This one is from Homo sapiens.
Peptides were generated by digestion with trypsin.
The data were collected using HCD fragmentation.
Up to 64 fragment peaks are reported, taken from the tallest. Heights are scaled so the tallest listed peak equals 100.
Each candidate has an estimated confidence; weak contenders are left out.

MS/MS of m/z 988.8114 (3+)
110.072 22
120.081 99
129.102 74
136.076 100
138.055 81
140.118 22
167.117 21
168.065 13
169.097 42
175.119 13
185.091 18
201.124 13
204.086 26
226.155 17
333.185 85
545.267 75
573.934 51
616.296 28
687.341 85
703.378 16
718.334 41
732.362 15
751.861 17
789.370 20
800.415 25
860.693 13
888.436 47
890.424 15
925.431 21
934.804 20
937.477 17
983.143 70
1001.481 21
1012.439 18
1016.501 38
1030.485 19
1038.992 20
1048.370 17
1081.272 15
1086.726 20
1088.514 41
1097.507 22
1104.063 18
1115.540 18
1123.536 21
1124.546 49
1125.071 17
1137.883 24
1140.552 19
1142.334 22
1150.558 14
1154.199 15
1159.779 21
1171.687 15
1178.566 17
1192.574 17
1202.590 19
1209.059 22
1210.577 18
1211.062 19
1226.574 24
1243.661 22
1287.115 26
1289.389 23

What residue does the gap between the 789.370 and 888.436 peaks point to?
Subtraction gives 99.066, which matches the residue mass of valine (V) (99.068).

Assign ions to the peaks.
110.07 is imm H, 120.08 is imm F, 136.08 is imm Y, 169.10 is internal-AP, 175.12 is y1, 333.19 is y3, 545.27 is y5, 616.30 is y6, 687.34 is y7, 718.33 is b6, 732.36 is b13 2+, 789.37 is b7, 800.42 is y8, 888.44 is b8, 925.43 is y16 2+, 937.48 is y9, 983.14 is precursor-NH3 3+, 1016.50 is b9, 1030.49 is y18-NH3 2+, 1038.99 is y18 2+, 1088.51 is y19 2+, 1097.51 is y10, 1115.54 is y20-NH3 2+, 1192.57 is y21 2+, 1210.58 is b21 2+

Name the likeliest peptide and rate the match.
GFFTQHAVQVFNSYIQC[+57.0215]HLAAPDGTR, probability 0.99

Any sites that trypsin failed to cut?
It has none.

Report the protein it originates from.
Exportin-4 (XPO4, Q9C0E2), residues 423 to 448.

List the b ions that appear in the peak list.
b6, b7, b8, b9, b13 and b21.